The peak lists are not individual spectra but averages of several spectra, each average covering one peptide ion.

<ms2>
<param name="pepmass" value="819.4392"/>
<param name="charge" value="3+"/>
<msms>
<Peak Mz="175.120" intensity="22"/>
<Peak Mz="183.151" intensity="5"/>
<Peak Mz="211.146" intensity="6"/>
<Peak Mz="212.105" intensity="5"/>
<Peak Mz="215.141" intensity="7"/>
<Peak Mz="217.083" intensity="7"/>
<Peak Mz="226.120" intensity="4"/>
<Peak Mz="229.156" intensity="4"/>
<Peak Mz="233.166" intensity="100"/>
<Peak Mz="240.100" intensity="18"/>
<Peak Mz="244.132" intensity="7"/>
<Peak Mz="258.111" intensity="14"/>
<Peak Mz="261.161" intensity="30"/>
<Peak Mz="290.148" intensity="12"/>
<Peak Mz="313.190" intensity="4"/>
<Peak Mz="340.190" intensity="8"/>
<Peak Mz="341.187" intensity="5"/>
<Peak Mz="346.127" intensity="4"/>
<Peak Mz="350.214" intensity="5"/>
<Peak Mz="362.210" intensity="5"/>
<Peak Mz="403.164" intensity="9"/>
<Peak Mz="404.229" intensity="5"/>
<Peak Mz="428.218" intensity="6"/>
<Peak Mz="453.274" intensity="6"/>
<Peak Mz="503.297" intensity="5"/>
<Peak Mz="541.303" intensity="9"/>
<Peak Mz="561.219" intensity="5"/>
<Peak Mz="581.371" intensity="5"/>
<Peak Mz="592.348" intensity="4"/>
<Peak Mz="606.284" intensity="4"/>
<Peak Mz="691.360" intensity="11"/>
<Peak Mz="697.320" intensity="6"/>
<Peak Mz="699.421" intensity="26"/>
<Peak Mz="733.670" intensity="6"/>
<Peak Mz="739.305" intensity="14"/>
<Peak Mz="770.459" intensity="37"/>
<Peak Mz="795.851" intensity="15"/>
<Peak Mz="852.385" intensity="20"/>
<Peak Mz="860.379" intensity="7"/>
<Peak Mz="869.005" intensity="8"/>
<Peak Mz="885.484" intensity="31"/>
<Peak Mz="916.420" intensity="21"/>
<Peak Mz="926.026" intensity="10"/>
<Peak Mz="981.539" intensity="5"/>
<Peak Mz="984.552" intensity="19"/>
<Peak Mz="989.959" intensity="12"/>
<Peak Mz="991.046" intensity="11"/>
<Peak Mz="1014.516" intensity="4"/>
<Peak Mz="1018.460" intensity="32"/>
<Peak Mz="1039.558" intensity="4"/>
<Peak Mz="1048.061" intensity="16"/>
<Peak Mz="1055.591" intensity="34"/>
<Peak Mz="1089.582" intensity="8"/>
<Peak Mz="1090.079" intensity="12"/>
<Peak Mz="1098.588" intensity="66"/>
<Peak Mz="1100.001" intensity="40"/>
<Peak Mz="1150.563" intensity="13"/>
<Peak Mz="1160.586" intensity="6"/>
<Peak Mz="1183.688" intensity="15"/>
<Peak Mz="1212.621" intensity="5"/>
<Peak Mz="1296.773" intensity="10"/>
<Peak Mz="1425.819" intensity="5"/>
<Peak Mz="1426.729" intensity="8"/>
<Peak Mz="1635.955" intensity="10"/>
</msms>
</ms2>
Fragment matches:
mz,ion
175.120,y1 +R
404.229,y3 +QT
503.297,y4 +V
699.421,y6 +PV
350.214,y6^2
770.459,y7 +A
885.484,y8 +D
984.552,y9 +V
1055.591,y10 +A
1183.688,y11 +K
592.348,y11^2
1296.773,y12 +L
1425.819,y13 +E
1635.955,y15 +PL
869.005,y16^2 +T
926.026,y17^2 +N
1048.061,y19^2 +DE
1098.588,y20^2 +T
261.161,b2 +FI
362.210,b3 +T
606.284,b5 +DE
981.539,y18-H2O^2
1039.558,y19-NH3^2
1089.582,y20-H2O^2
1090.079,y20-NH3^2
233.166,a2
183.151,int PL-CO
211.146,int PL
215.141,int IT
217.083,int TD
340.190,int PLE
346.127,int TDE
453.274,int PLEL
581.371,int PLELK
Suggested sequence: FITDENTPLELKAVDAPVVQTR
How sure: 99%
Modifications: none; Calculated monoisotopic mass: 2455.2959 Da

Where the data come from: The material is from Escherichia coli. The technique used to fragment the peptides was HCD.